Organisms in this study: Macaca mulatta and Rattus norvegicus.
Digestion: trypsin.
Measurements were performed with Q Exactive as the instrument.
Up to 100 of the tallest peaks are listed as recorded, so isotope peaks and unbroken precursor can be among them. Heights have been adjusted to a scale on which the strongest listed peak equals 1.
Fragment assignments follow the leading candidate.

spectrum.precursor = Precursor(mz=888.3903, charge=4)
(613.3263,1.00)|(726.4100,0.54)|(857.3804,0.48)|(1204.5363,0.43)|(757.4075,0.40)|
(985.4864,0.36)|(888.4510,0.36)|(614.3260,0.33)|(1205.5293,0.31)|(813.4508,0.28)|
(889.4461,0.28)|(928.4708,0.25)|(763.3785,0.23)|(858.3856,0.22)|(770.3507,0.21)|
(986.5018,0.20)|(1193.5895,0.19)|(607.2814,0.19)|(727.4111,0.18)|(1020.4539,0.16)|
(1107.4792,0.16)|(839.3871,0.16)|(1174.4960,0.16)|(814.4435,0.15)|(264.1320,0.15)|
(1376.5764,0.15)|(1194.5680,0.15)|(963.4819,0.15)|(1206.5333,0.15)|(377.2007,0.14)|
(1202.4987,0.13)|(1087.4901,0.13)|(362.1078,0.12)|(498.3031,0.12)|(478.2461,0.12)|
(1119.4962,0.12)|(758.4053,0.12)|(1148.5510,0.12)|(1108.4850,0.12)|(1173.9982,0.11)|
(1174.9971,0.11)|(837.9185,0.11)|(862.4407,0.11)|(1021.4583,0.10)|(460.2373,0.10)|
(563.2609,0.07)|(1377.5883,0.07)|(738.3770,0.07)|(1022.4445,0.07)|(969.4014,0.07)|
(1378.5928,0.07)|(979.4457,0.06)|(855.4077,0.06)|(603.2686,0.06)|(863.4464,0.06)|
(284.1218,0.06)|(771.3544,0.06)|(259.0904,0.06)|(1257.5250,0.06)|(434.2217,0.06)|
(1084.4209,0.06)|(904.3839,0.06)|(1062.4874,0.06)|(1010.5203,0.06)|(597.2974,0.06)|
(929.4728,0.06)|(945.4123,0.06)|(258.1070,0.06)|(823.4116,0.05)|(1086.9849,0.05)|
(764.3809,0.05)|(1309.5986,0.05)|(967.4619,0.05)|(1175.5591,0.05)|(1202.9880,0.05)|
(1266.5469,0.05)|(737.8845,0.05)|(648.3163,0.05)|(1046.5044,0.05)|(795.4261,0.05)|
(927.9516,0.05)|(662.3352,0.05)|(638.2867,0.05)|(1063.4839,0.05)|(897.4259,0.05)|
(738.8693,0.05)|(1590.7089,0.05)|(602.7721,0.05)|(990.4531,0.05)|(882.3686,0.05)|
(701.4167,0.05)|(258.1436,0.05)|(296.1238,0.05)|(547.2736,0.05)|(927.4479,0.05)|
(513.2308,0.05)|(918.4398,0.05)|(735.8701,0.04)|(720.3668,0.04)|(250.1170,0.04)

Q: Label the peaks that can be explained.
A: [(377.2007, "y_3"), (478.2461, "y_4"), (607.2814, "y_5"), (770.3507, "y_6"), (857.3804, "y_7"), (1020.4539, "y_8"), (1107.4792, "y_9"), (1204.5363, "y_10"), (602.7721, "y_10^2+"), (1376.5764, "y_12"), (1590.7089, "y_14"), (498.3031, "b_4"), (613.3263, "b_5"), (726.4100, "b_6"), (813.4508, "b_7"), (928.4708, "b_8"), (985.4864, "b_9"), (1148.5510, "b_10"), (1173.9982, "b_22^2+"), (258.1436, "y_2-H2O"), (460.2373, "y_4-H2O"), (839.3871, "y_7-H2O"), (795.4261, "b_7-H2O"), (967.4619, "b_9-H2O"), (1022.4445, "b_19-H2O^2+"), (1257.5250, "b_24-NH3^2+"), (603.2686, "y_10^2+ isotope"), (614.3260, "b_5 isotope"), (727.4111, "b_6 isotope"), (771.3544, "y_6 isotope"), (858.3856, "y_7 isotope"), (929.4728, "b_8 isotope"), (1021.4583, "y_8 isotope"), (1108.4850, "y_9 isotope"), (1174.4960, "b_22^2+ isotope"), (1174.9971, "b_22^2+ 2nd isotope"), (1205.5293, "y_10 isotope"), (1206.5333, "y_10 2nd isotope"), (1377.5883, "y_12 isotope"), (1378.5928, "y_12 2nd isotope")]

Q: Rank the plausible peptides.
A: RLLDDISN[Deamidated]GYDDSEDGGHTLGDPSYSYETTEK, probability 0.99

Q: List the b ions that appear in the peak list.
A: b4, b5, b6, b7, b8, b9, b10 and b22.

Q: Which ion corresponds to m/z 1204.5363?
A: The peak at m/z 1204.5363 is assigned to y_10, which represents the last 10 residues (PSYSYETTEK), charge 1+.

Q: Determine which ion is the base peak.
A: m/z 613.3263 represents b_5, namely the first 5 residues (RLLDD), charge 1+.

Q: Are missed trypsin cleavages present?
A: Yes; the enzyme missed 1, after R1.